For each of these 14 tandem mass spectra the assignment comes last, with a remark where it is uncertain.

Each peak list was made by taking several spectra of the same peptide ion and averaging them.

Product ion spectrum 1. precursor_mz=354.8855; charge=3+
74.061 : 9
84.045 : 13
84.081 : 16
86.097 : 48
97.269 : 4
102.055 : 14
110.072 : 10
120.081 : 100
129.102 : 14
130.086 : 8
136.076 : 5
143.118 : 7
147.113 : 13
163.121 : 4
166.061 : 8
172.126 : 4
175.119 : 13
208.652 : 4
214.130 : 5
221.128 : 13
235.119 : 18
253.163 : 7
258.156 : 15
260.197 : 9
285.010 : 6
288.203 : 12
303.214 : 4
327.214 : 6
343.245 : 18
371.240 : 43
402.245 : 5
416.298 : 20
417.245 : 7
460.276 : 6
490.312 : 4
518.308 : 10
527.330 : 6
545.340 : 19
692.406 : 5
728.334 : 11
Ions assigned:
- y1 +K, 147.11
- y1^2+, 74.06
- y2 +R, 303.21
- y3 +L, 416.30
- y3^2+, 208.65
- y4 +E, 545.34
- y5 +F, 692.41
- b2 +RT, 258.16
- b3 +I, 371.24
- b4 +F, 518.31
- y1-18, 129.10
- y1-17, 130.09
- y4-18, 527.33
- a3, 343.25
- a4, 490.31
- immonium E-18, 84.05
- immonium K-17, 84.08
- immonium L/I, 86.10
- immonium E, 102.06
- immonium F, 120.08
Assignment: RTIFELRK
Match confidence: near certain, 99%

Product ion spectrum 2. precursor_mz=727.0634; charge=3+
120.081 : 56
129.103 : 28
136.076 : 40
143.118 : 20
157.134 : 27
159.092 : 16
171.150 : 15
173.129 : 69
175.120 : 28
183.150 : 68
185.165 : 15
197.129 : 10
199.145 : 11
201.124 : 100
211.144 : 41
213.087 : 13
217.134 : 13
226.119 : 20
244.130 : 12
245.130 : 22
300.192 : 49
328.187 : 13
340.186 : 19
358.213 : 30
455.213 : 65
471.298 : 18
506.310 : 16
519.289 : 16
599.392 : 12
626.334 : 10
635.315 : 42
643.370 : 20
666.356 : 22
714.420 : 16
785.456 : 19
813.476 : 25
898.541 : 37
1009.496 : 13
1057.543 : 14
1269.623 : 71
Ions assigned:
- y1 +R, 175.12
- y4 +FLA, 506.31
- y5 +H, 643.37
- y7 +GL, 813.48
- y9 +ED, 1057.54
- y11 +PD, 1269.62
- y11^2+, 635.32
- b2 +SL, 201.12
- b3 +V, 300.19
- a2, 173.13
- internal-VV-28, 171.15
- internal-LP-28, 183.15
- internal-VV, 199.15
- internal-LP, 211.14
- internal-PD, 213.09
- internal-VLD, 328.19
- internal-LPDE, 455.21
- immonium F, 120.08
Assignment: SLVVLDLGLPDEDGLHFLAR
Match confidence: very likely, 90%

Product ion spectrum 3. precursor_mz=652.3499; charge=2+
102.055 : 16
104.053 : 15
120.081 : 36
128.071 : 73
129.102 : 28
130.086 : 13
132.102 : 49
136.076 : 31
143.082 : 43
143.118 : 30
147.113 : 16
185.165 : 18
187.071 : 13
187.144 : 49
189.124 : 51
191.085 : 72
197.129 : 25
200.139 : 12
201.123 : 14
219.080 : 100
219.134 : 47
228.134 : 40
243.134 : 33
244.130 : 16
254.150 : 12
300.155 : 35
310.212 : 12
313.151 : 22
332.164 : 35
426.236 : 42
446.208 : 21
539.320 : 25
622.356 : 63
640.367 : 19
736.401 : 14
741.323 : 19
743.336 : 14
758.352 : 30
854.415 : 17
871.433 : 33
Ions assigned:
- y2 +LS, 219.13
- b2 +SM, 219.08
- b3 +L, 332.16
- b4 +N, 446.21
- b8, 758.35
- b9 +L, 871.43
- y2-18, 201.12
- b8-17, 741.32
- b9-17, 854.42
- a2, 191.09
- internal-PGSA, 313.15
- internal-PGSAL, 426.24
- internal-PGSALL, 539.32
- immonium M, 104.05
Assignment: SMLNPGSALLTLS
Match confidence: near certain, 99%

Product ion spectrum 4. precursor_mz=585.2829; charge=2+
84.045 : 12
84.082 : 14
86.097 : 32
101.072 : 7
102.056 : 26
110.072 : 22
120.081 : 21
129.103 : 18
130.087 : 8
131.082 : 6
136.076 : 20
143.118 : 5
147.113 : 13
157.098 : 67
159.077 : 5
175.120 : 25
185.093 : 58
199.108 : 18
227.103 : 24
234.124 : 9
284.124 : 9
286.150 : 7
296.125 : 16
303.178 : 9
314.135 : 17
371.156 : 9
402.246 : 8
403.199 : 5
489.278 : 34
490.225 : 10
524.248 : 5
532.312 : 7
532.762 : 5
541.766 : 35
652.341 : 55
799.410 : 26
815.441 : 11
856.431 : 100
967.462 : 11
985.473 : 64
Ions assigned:
- y1 +R, 175.12
- y2 +Q, 303.18
- y3 +V, 402.25
- y4 +S, 489.28
- y5 +Y, 652.34
- y6 +F, 799.41
- y7 +G, 856.43
- y8 +E, 985.47
- y9^2+ +P, 541.77
- b2 +SP, 185.09
- b3 +E, 314.14
- b4 +G, 371.16
- y8-18, 967.46
- y9-18^2+, 532.76
- b3-18, 296.13
- a2, 157.10
- internal-PE-28, 199.11
- internal-PE, 227.10
- internal-PEG, 284.12
- immonium E-18, 84.05
- immonium Q, 101.07
- immonium E, 102.06
- immonium F, 120.08
- immonium Y, 136.08
Assignment: SPEGFYSVQR
Match confidence: near certain, 99%

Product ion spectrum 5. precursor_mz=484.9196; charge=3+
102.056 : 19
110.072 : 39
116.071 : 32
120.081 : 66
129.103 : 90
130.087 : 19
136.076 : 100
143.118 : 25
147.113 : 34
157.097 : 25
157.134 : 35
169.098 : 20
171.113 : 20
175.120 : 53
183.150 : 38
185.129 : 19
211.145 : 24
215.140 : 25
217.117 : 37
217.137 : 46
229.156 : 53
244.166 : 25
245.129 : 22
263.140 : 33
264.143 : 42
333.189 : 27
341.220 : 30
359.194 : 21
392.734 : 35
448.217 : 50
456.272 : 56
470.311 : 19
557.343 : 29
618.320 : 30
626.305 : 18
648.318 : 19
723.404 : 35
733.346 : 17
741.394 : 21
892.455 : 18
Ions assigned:
- y1 +R, 175.12
- y3 +AS, 333.19
- y4 +D, 448.22
- y6 +GL, 618.32
- y7 +D, 733.35
- b4, 470.31
- b5 +S, 557.34
- b8 +YDG, 892.46
- immonium Y, 136.08
Assignment: RSLLSYDGLDASR
Match confidence: near certain, 99%

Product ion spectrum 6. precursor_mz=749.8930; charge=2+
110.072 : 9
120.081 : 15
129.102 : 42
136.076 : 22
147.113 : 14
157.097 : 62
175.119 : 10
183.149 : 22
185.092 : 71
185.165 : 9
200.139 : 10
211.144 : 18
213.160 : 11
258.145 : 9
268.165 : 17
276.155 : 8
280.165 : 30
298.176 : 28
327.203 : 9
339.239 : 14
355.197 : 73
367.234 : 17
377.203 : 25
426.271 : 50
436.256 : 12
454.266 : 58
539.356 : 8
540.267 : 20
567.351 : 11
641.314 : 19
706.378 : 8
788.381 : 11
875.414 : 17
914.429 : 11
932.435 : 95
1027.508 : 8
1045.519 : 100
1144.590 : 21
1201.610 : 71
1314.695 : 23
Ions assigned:
- y1 +K, 147.11
- y2 +E, 276.16
- y3 +T, 377.20
- y4 +Y, 540.27
- y5 +T, 641.31
- y6 +F, 788.38
- y7 +S, 875.41
- y8 +G, 932.44
- y9 +I, 1045.52
- y10 +V, 1144.59
- y11 +G, 1201.61
- y12 +L, 1314.70
- y13^2+ +P, 706.38
- b2 +SP, 185.09
- b3 +L, 298.18
- b4 +G, 355.20
- b5 +V, 454.27
- b6 +I, 567.35
- y1-18, 129.10
- y2-18, 258.15
- y8-18, 914.43
- y9-18, 1027.51
- b3-18, 280.17
- b5-18, 436.26
- a2, 157.10
- a4, 327.20
- a5, 426.27
- a6, 539.36
- internal-PL-28, 183.15
- internal-VI-28, 185.17
- internal-PL, 211.14
- internal-VI, 213.16
- internal-PLG, 268.17
- internal-PLGV, 367.23
- immonium F, 120.08
- immonium Y, 136.08
Assignment: SPLGVIGSFTYTEK
Match confidence: near certain, 99%

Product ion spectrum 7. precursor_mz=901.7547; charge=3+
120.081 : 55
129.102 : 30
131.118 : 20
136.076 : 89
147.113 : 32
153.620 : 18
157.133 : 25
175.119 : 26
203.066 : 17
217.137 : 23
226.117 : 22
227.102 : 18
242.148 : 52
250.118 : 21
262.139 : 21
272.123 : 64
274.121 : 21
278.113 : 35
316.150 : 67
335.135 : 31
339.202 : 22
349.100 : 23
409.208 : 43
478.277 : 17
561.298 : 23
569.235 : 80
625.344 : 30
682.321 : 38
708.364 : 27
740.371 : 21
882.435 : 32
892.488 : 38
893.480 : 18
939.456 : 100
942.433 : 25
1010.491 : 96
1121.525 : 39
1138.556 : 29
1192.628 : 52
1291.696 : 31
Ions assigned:
- y1 +K, 147.11
- y2 +D, 262.14
- y3 +F, 409.21
- y4 +C[+57.0215], 569.24
- y5 +L, 682.32
- y7 +SL, 882.44
- y8 +G, 939.46
- y9 +A, 1010.49
- y10 +Q, 1138.56
- b2 +SD, 203.07
- b3 +L, 316.15
- y1-18, 129.10
- y10-17, 1121.53
- internal-LQ, 242.15
- internal-LC[+57.0215], 274.12
- immonium F, 120.08
Assignment: SDLMGEQTILC[+57.0215]GM[+15.9949]LQAGSLLC[+57.0215]FDK
Match confidence: toss-up, 60%
Also possible: SDLM[+15.9949]GEQTILC[+57.0215]GMLQAGSLLC[+57.0215]FDK (long shot, 30%)
The peaks do not settle the modification site.

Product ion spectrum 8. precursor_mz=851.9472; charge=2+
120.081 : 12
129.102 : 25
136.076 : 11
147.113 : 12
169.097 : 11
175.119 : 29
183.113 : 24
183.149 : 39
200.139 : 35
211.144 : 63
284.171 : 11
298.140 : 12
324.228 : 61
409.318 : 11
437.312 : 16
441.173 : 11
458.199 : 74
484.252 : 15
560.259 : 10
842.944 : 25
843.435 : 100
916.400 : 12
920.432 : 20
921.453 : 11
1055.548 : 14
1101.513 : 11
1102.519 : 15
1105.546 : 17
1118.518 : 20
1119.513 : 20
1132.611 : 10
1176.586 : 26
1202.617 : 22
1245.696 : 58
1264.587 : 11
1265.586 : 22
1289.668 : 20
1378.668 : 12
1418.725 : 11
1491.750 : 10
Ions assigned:
- y1 +R, 175.12
- y12, 1132.61
- y13 +I, 1245.70
- b4, 458.20
- b11, 1055.55
- b12 +F, 1202.62
- y5-17, 484.25
- b4-17, 441.17
- parent-18^2+, 842.94
- parent-17^2+, 843.44
- immonium F, 120.08
Assignment: RGEDISAGAVVFPAGTR
Match confidence: very likely, 90%

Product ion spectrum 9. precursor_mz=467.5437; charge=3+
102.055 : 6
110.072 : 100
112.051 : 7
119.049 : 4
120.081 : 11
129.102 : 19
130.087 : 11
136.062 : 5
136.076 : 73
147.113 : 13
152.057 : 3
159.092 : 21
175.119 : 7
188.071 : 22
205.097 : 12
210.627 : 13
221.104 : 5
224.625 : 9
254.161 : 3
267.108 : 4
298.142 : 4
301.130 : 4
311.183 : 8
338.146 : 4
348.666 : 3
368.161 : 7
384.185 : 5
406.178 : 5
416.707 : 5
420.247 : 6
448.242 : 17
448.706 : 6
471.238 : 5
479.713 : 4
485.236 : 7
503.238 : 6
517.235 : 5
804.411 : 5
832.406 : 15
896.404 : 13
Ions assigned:
- y1 +W, 205.10
- y2 +Y, 368.16
- b2 +RP, 254.16
- b3 +G, 311.18
- b4 +H, 448.24
- b4^2+, 224.63
- b5^2+ +M[+15.9949], 298.14
- b6^2+ +T, 348.67
- b7^2+ +A, 384.19
- b8 +E, 896.40
- b8^2+, 448.71
- b9^2+ +H, 517.24
- b8-64, 832.41
- a4, 420.25
- internal-EH, 267.11
- internal-HY, 301.13
- internal-AEH, 338.15
- immonium E, 102.06
- immonium H, 110.07
- immonium Y, 136.08
- immonium W, 159.09
Assignment: RPGHM[+15.9949]TAEHYW
Match confidence: near certain, 99%

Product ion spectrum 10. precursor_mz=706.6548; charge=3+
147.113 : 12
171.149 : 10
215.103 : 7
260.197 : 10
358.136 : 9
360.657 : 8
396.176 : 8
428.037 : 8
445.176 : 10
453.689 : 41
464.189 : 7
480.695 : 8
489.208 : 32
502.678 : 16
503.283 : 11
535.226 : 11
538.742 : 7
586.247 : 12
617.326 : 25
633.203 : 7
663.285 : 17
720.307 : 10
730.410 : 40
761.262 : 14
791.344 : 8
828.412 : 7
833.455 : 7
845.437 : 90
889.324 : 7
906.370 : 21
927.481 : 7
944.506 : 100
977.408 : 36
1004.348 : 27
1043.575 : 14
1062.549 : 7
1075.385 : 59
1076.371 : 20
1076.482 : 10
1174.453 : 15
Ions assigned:
- y1 +K, 147.11
- y2 +L, 260.20
- y4 +NE, 503.28
- y5 +N, 617.33
- y6 +L, 730.41
- y7 +D, 845.44
- y8 +V, 944.51
- y9 +V, 1043.58
- b5, 633.20
- b6 +Q, 761.26
- b8 +GA, 889.32
- b9 +D, 1004.35
- b9^2+, 502.68
- b10 +A, 1075.39
- b11 +V, 1174.45
- y7-17, 828.41
- y8-17, 927.48
- b4-98, 464.19
- b5-98, 535.23
- b6-98, 663.29
- b7-98, 720.31
- b7-98^2+, 360.66
- b8-98, 791.34
- b8-98^2+, 396.18
- b9-98, 906.37
- b9-98^2+, 453.69
- b10-98, 977.41
- b10-98^2+, 489.21
- b11-98, 1076.48
- b11-98^2+, 538.74
- internal-VD, 215.10
- internal-NNE, 358.14
- b10 isotope, 1076.37
Assignment: S[+79.9663]EQHAQGADAVVDLNNELK
Match confidence: near certain, 99%

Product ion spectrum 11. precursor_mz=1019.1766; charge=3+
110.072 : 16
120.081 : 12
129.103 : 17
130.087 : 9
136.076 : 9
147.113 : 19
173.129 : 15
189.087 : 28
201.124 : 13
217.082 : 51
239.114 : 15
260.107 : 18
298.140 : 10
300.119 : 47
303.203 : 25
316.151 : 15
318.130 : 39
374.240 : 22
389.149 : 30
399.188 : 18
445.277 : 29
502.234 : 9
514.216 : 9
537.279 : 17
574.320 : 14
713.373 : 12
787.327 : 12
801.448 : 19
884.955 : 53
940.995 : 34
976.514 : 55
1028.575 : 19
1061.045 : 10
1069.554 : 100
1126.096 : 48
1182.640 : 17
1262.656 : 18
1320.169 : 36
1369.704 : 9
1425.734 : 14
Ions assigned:
- y1 +K, 147.11
- y3 +GV, 303.20
- y4 +A, 374.24
- y5 +A, 445.28
- y6 +E, 574.32
- y8 +NL, 801.45
- y10 +NI, 1028.58
- y14, 1425.73
- y14^2+, 713.37
- y18^2+, 941.00
- y19^2+ +A, 976.51
- y20^2+ +W, 1069.55
- y21^2+ +I, 1126.10
- y22^2+ +L, 1182.64
- y23^2+ +C[+57.0215], 1262.66
- y24^2+ +D, 1320.17
- y25^2+ +V, 1369.70
- b2 +SE, 217.08
- b3 +T, 318.13
- y1-18, 129.10
- y1-17, 130.09
- y20-17^2+, 1061.05
- b3-18, 300.12
- b4-18, 399.19
- b5-18, 514.22
- b7-18, 787.33
- a2, 189.09
- internal-TV-28, 173.13
- internal-TV, 201.12
- internal-EPA, 298.14
- internal-TVD, 316.15
- internal-DC[+57.0215]L, 389.15
- internal-DC[+57.0215]LI, 502.23
Assignment: SETVDC[+57.0215]LIWAIGREPANDNINLEAAGVK
Match confidence: near certain, 99%

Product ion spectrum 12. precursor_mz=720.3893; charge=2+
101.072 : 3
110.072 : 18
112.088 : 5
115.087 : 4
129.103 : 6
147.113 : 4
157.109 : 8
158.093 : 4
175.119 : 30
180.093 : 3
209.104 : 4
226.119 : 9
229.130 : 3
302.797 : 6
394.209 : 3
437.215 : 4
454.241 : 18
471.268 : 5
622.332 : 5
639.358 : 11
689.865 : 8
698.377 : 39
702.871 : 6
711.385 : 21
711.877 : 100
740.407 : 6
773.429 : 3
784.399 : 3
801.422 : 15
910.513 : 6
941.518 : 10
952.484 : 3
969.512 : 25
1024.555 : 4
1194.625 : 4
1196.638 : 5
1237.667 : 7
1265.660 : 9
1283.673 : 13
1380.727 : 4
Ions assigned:
- y1 +R, 175.12
- y4 +PQA, 471.27
- y6 +PA, 639.36
- y7 +T, 740.41
- y9 +GL, 910.51
- y10 +N, 1024.56
- y12 +AT, 1196.64
- y13 +S, 1283.67
- b8, 801.42
- b10 +PA, 969.51
- b12 +PQ, 1194.63
- b13 +A, 1265.66
- y1-18, 157.11
- y1-17, 158.09
- y2-17, 229.13
- y4-17, 454.24
- y6-17, 622.33
- b8-17, 784.40
- b10-17, 952.48
- a8, 773.43
- a10, 941.52
- a13, 1237.67
- parent-18^2+, 711.39
- parent-17^2+, 711.88
- internal-PQ, 226.12
- internal-PAPQ, 394.21
- immonium Q, 101.07
- immonium R-17, 112.09
Assignment: RSATNGLTPAPQAR
Match confidence: near certain, 99%

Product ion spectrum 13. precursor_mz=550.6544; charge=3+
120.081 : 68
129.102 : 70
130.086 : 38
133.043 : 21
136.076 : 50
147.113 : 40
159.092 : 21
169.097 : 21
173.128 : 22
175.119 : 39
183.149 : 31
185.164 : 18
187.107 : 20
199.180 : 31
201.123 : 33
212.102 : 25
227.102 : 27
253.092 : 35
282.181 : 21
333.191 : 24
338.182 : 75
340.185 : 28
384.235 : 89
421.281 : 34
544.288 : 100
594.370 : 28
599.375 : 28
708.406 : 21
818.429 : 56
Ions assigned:
- y1 +K, 147.11
- y2 +W, 333.19
- y4 +PN, 544.29
- b3 +RVQ, 384.24
- b5 +PI, 594.37
- b6 +N, 708.41
- y1-18, 129.10
- y1-17, 130.09
- b2-17^2+, 120.08
- immonium W, 159.09
Assignment: RVQPINTALIPNWK
Match confidence: very likely, 90%

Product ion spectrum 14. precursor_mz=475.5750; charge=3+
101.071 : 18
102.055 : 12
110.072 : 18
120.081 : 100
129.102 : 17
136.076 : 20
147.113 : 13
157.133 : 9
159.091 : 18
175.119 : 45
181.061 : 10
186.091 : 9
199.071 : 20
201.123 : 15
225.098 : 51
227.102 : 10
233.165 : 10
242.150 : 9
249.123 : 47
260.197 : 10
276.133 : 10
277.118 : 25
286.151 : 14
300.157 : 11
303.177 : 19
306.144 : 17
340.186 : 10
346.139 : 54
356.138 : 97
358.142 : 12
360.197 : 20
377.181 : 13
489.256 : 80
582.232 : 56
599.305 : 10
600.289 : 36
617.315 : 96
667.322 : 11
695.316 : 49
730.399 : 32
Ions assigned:
- y1 +R, 175.12
- y2 +Q, 303.18
- y3 +W, 489.26
- y4 +Q, 617.32
- y5 +L, 730.40
- b2 +SH, 225.10
- b3 +M, 356.14
- b4^2+ +P, 227.10
- b5 +E, 582.23
- b6 +I, 695.32
- y2-17, 286.15
- y4-18, 599.31
- y4-17, 600.29
- a6, 667.32
- internal-LQ, 242.15
- internal-PEI, 340.19
- internal-MPE, 358.14
- immonium Q, 101.07
- immonium E, 102.06
- immonium H, 110.07
- immonium W, 159.09
Assignment: SHMPEILQWQR
Match confidence: near certain, 99%

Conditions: organism=Escherichia coli. Spectra were acquired by HCD fragmentation.